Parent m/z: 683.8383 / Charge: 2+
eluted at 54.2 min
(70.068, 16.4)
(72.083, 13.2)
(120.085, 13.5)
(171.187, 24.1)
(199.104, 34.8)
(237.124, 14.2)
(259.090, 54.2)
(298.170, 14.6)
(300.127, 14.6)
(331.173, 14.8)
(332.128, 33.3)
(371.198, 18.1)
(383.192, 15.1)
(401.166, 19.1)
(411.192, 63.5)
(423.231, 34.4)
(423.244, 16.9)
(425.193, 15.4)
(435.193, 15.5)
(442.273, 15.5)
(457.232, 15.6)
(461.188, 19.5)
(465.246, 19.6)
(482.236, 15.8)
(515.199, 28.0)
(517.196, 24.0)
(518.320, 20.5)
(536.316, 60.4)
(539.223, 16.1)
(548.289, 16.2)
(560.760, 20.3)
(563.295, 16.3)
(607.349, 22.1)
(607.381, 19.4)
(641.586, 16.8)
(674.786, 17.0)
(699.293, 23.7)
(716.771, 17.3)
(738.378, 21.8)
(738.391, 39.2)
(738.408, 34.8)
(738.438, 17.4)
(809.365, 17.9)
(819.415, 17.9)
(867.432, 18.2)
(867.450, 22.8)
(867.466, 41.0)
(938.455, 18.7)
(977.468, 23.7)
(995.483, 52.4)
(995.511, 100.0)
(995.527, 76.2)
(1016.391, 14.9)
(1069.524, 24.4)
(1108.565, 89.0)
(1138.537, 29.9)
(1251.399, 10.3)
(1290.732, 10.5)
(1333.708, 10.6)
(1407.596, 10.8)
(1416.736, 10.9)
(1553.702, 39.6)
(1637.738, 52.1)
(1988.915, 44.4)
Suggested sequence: EEIGAEMALRTF - 99%
Mods: none
Formula: C59H95N15O20S
Monoisotopic mass: 1365.6599 Da
Error: +1.6 ppm
Bond coverage: 8 of 11
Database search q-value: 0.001
Source protein: 26S proteasome non-ATPase regulatory subunit 2 (PSMD2, Q13200)
Protein positions: 664-675
Protein's organism: Homo sapiens
Neutral mass: 1365.662 Da
Order not shown by the fragments: R10-F12
Assignments: y10 (1108.565); y4 (536.316); b2 (259.090); y9 (995.483); y6 (738.391); y3 (423.231); y9-18 (977.468); y5 (607.349); y8 (938.455); y7 (867.432); internal ALRT (442.273)

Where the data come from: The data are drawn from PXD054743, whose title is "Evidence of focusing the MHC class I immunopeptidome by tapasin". Source organism: Homo sapiens. Sample details: strain: LCL 721.220; material: B-lymphoblast cell line; genotype: HLA-B*44:05 with tapasin; extract: MHC class I immunoaffinity purified peptides, acid eluted; fraction: 6. Data were acquired on peptides that had not been treated with a protease. Instrument: TripleTOF 5600.